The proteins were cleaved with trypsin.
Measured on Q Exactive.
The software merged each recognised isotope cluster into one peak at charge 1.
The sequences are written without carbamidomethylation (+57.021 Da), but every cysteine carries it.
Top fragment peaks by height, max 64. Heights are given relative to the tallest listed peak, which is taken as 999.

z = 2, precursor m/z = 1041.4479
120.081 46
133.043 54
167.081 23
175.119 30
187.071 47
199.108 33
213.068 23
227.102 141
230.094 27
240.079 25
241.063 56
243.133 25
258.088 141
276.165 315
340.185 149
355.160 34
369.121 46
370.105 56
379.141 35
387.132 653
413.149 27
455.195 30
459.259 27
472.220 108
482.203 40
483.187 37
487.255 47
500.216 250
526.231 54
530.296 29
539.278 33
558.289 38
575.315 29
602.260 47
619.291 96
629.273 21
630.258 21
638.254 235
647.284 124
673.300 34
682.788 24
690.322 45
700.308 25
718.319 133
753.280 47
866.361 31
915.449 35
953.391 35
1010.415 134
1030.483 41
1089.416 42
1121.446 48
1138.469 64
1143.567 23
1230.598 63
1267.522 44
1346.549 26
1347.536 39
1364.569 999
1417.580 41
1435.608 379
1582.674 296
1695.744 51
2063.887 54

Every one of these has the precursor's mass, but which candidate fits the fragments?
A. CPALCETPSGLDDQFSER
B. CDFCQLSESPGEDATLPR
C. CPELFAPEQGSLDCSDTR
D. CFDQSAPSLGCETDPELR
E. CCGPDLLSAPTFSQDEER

Option: C; peptide: CPELFAPEQGSLDCSDTR. Series b and y, matched ions: 2 for A, 1 for B, 19 for C, 1 for D and 2 for E.

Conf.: 99%
Labelled peaks: 175.119 [y1] | 276.165 [y2] | 638.254 [y5] | 753.280 [y6] | 866.361 [y7] | 953.391 [y8] | 1010.415 [y9] | 1138.469 [y10] | 1267.522 [y11] | 1364.569 [y12] | 682.788 [y12 2+] | 1435.608 [y13] | 1582.674 [y14] | 1695.744 [y15] | 258.088 [b2] | 387.132 [b3] | 500.216 [b4] | 647.284 [b5] | 718.319 [b6] | 1121.446 [y10-NH3] | 1346.549 [y12-H2O] | 1347.536 [y12-NH3] | 240.079 [b2-H2O] | 369.121 [b3-H2O] | 482.203 [b4-H2O] | 629.273 [b5-H2O] | 700.308 [b6-H2O] | 133.043 [a1] | 230.094 [a2] | 472.220 [a4] | 619.291 [a5] | 690.322 [a6] | 199.108 [internal-PE-CO] | 227.102 [internal-PE] | 243.133 [internal-EL] | 340.185 [internal-PEL] | 355.160 [internal-PEQ] | 487.255 [internal-PELF] | 558.289 [internal-PELFA] | 120.081 [imm. F]